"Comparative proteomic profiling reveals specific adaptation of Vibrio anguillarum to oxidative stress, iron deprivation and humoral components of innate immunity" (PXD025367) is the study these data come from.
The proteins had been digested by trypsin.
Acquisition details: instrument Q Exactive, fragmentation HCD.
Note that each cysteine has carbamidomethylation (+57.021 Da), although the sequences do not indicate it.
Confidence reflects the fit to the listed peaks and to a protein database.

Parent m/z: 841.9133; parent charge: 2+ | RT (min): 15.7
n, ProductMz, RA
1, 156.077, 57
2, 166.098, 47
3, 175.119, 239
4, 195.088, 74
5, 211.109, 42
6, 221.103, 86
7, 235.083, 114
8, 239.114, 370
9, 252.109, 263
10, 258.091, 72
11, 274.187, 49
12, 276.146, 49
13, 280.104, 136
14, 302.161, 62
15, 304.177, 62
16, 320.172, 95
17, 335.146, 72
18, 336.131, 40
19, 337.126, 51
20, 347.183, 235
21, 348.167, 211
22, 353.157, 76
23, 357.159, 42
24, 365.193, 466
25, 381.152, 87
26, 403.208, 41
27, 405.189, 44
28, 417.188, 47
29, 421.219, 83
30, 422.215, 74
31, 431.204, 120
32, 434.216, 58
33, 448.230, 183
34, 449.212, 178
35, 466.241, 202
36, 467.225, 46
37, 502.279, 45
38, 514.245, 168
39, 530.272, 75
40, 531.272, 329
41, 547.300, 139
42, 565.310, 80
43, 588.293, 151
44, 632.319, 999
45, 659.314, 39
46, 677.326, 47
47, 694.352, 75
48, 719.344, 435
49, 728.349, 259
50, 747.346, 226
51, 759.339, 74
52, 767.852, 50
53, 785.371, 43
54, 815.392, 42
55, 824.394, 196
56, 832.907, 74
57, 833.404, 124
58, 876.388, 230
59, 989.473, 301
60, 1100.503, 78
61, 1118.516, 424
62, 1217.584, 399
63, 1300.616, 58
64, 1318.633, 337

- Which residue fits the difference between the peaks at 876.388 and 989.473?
  For a gap of 113.085, the match is leucine or isoleucine (L/I), with residue mass 113.084.

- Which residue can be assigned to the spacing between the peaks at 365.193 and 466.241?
  Subtraction gives 101.048, which matches the residue mass of threonine (T) (101.048).

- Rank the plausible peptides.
  INHTVELEDTPCVR
Match confidence: 99%
Alternatives: nothing close

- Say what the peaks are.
  175.119 y1
211.109 b2-NH3
221.103 int. HT-H2O
239.114 int. HT
252.109 int. NH
258.091 int. PC
274.187 y2
335.146 int. NHT-H2O
347.183 b3-H2O
348.167 b3-NH3
353.157 int. NHT
357.159 int. PCV
365.193 b3
417.188 y3-NH3
434.216 y3
448.230 b4-H2O
449.212 b4-NH3
466.241 b4
467.225 int. HTVE
514.245 y4-NH3
531.272 y4
547.300 b5-H2O
565.310 b5
632.319 y5
677.326 b6-NH3
694.352 b6
719.344 y12-H2O++
728.349 y12++
747.346 y6
785.371 y13++
832.907 prec-H2O++
833.404 prec-NH3++
876.388 y7
989.473 y8
1100.503 y9-H2O
1118.516 y9
1217.584 y10
1300.616 y11-H2O
1318.633 y11

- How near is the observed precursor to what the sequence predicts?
  The mass error is +1.6 ppm, as the calculated m/z is 841.9120.

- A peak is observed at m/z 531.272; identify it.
  Ion y4 is the peak at m/z 531.272: the last 4 residues (PCVR), charge 1+.